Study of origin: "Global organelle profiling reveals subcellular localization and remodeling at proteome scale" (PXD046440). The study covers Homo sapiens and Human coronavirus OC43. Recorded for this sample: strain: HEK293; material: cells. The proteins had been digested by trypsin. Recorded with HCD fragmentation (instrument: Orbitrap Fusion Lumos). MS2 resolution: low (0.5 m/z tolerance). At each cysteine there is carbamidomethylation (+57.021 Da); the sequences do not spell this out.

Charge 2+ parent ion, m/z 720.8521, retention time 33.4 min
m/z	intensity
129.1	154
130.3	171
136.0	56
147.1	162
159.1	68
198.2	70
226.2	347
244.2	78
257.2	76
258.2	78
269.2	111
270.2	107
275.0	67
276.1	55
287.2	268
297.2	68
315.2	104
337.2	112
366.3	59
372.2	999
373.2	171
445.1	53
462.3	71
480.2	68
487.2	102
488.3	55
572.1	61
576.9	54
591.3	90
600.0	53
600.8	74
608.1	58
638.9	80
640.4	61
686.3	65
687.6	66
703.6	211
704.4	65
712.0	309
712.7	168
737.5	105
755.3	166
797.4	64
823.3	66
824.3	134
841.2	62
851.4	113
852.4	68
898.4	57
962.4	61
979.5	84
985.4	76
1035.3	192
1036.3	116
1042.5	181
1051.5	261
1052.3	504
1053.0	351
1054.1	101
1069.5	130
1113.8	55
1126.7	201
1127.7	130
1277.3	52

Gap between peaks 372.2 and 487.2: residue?
gap=115.0; residue=aspartate (D); residue mass=115.0

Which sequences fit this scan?
QWFQNHLDPQK (99%)

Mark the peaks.
147.1 [y1]; 372.2 [y3]; 487.2 [y4]; 737.5 [y6]; 851.4 [y7]; 979.5 [y8]; 1126.7 [y9]; 315.2 [b2]; 462.3 [b3]; 1069.5 [b8]; 129.1 [y1-H2O]; 257.2 [y2-H2O]; 258.2 [y2-NH3]; 962.4 [y8-NH3]; 297.2 [b2-H2O]; 445.1 [b3-NH3]; 686.3 [b5-H2O]; 824.3 [b6-NH3]; 1051.5 [b8-H2O]; 287.2 [a2]; 712.0 [precursor-H2O²⁺]; 159.1 [Imm-W]; 373.2 [y3 13C]; 852.4 [y7 13C]; 1127.7 [y9 13C]

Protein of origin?
Translation machinery-associated protein 16 (TMA16, Q96EY4, Homo sapiens), residues 56 to 66.

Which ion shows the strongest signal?
You are looking at y3 at m/z 372.2, which corresponds to the last 3 residues (PQK), charge 1+.

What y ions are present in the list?
y1, y3, y4, y6, y7, y8 and y9.